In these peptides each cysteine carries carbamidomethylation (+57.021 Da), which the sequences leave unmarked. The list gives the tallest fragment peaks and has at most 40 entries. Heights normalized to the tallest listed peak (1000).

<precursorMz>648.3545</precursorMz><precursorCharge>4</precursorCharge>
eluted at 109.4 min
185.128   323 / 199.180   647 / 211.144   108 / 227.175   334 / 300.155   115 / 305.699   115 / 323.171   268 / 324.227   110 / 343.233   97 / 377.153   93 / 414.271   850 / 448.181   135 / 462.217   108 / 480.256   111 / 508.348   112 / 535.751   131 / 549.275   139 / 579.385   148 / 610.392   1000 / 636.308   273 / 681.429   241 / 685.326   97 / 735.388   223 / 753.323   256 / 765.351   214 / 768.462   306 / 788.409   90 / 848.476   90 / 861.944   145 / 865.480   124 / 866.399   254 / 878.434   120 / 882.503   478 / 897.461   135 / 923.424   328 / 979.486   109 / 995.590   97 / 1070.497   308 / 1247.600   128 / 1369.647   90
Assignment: IIPPQPM(ox)EGLGFLDALNSAPVPGIK
How sure: 90%
Calculated monoisotopic mass: 2589.3876 Da
Mass error: +0.5 ppm
Matched intensity: 58%
Bonds covered: 9 of 24
Source protein: Serine/threonine-protein phosphatase 1 regulatory subunit 10 (PPP1R10, Q96QC0)
Residues: 280-304
Organism: Homo sapiens
Marked peaks:
185.128  int AL
199.180  a2
211.144  int IP
227.175  b2
300.155  int EGL
305.699  y6^2+
323.171  int PPQ
324.227  b3
414.271  y4
610.392  y6
681.429  y7
768.462  y8
865.480  y9-17
882.503  y9
979.486  b9
995.590  y10

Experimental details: This one is from Homo sapiens. Conditions of this sample: strain: U2OS; treatment: hydroxyurea; time: 2 h; extract: His10-SUMO-2 conjugate purification (denaturing). Enzyme: trypsin. Fragmentation was carried out by HCD.